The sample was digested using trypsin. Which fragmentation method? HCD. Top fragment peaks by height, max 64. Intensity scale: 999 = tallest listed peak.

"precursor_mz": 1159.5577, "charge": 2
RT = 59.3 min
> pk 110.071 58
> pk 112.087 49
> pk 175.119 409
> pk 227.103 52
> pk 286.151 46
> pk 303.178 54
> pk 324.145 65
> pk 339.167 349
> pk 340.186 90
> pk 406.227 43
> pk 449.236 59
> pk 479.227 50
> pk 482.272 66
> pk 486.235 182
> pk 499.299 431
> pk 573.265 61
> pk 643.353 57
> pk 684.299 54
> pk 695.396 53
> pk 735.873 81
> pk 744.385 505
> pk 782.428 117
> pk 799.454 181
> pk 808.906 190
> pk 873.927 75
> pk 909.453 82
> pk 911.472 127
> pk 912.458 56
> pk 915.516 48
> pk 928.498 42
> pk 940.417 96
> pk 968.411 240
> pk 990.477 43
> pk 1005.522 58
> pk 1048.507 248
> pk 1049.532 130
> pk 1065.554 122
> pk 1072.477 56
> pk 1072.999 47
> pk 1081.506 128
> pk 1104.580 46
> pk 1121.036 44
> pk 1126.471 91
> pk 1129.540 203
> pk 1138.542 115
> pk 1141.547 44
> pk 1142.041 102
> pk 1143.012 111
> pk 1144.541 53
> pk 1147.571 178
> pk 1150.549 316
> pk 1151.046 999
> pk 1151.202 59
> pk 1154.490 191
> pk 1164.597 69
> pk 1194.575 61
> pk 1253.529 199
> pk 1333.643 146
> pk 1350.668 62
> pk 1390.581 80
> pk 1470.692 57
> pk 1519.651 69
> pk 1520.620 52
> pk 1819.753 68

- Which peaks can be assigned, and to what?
  175.119: y1 | 303.178: y2 | 499.299: y4 | 799.454: y7 | 928.498: y8 | 1065.554: y9 | 744.385: y12²⁺ | 808.906: y13²⁺ | 990.477: y16²⁺ | 339.167: b3 | 486.235: b4 | 573.265: b5 | 968.411: b8 | 1154.490: b9 | 1519.651: b12 | 286.151: y2-NH3 | 482.272: y4-NH3 | 695.396: y6-NH3 | 782.428: y7-NH3 | 911.472: y8-NH3 | 735.873: y12-NH3²⁺ | 684.299: b6-H2O | 940.417: a8 | 1150.549: prec-H2O²⁺ | 1151.046: prec-NH3²⁺ | 324.145: HW internal | 110.071: Imm-H | 112.087: Imm-R-NH3

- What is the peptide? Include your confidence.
  (-17.03)-QVQFSEEHWVHESGRPVQR
Confidence: 0.99

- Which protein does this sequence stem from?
  Basement membrane-specific heparan sulfate proteoglycan core protein (HSPG2, P98160), residues 661 to 679.